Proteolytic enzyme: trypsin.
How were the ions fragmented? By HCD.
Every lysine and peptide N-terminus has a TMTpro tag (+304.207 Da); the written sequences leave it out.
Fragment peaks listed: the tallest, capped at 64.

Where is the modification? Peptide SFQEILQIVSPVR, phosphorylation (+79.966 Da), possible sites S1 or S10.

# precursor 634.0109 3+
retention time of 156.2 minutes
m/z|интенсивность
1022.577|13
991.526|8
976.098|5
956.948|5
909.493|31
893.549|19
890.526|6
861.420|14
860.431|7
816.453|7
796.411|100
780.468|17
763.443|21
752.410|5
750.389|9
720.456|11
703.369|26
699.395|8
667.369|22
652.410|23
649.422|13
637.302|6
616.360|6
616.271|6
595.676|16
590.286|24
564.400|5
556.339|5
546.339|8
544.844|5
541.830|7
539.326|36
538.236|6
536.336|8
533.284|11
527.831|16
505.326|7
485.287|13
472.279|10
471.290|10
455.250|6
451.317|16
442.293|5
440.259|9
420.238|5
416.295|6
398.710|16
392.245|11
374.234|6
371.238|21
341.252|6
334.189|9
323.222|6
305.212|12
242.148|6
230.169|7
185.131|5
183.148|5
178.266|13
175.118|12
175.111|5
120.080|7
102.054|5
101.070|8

Evidence: b3 at 667.369, b4 at 796.411 and b5 at 909.493. Fits S10. Does not fit S1. Localized to S10: SFQEILQIVS(ph)PVR.

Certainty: very strong, 99%
Fragment ions: 175.118 is y1; 371.238 is y3; 538.236 is y4; 637.302 is y5; 750.389 is y6; 991.526 is y8; 392.245 is b1; 667.369 is b3; 796.411 is b4; 909.493 is b5; 1022.577 is b6; 440.259 is y4-H3PO4; 539.326 is y5-H3PO4; 652.410 is y6-H3PO4; 780.468 is y7-H3PO4; 860.431 is y7-H2O; 861.420 is y7-NH3; 893.549 is y8-H3PO4; 242.148 is LQ internal; 101.070 is Imm-Q; 102.054 is Imm-E; 120.080 is Imm-F; 305.212 is whole tag